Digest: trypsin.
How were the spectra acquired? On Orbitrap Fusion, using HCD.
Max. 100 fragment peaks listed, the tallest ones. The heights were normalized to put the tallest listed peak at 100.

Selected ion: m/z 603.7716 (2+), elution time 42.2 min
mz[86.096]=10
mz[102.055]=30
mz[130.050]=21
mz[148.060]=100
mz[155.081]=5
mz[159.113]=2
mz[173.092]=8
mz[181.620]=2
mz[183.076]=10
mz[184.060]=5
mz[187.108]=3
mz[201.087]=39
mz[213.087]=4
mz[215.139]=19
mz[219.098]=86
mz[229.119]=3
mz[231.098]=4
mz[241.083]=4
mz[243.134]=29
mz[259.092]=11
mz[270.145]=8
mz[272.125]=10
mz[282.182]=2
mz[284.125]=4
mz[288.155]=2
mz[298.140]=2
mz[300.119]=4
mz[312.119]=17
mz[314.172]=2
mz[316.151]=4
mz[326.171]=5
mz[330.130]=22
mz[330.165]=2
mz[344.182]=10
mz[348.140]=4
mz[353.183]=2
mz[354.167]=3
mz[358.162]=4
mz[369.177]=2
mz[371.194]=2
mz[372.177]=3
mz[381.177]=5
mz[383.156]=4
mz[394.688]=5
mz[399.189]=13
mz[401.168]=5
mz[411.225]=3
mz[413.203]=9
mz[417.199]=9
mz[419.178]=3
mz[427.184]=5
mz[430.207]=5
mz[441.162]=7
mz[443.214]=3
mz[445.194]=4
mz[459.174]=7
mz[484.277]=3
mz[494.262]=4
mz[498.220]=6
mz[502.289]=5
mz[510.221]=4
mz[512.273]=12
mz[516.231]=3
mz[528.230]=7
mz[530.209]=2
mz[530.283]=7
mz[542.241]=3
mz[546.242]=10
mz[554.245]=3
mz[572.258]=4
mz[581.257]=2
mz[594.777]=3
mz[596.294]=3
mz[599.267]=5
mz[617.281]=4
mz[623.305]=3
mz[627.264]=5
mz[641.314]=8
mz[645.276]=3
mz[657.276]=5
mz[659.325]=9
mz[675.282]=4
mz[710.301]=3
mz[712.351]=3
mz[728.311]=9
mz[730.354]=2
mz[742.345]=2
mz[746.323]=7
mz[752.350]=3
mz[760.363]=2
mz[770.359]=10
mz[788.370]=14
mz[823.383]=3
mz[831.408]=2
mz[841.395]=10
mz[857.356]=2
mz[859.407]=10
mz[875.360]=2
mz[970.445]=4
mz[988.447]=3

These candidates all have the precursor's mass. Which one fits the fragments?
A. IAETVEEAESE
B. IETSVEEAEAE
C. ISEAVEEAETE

The answer is IETSVEEAEAE, option B. Ion matches (b and y): 2 for A, 11 for B and 2 for C.

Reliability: 99%
Ions assigned: {"imm(L/I)": 86.096, "imm(E)": 102.055, "y1-H2O": 130.050, "y1": 148.060, "int(SV-CO)": 159.113, "int(SV)": 187.108, "y2-H2O": 201.087, "int(ET-H2O)": 213.087, "a2": 215.139, "y2": 219.098, "int(VE)": 229.119, "int(ET)": 231.098, "int(EE-H2O)": 241.083, "b2": 243.134, "int(EE)": 259.092, "int(TSV-H2O)": 270.145, "int(AEA)": 272.125, "int(TSV)": 288.155, "int(SVE-H2O)": 298.140, "int(SVE)": 316.151, "b3-H2O": 326.171, "y3-H2O": 330.130, "b3": 344.182, "y3": 348.140, "int(VEE)": 358.162, "y4-H2O": 401.168, "b4-H2O": 413.203, "int(ETSV)": 417.199, "y4": 419.178, "int(SVEE)": 445.194, "int(EEAE)": 459.174, "a5": 502.289, "b5-H2O": 512.273, "y5-H2O": 530.209, "b5": 530.283, "b6-H2O": 641.314, "b6": 659.325, "b7-H2O": 770.359, "b7": 788.370, "a8": 831.408, "b8-H2O": 841.395, "b8": 859.407, "b9-H2O": 970.445, "b9": 988.447}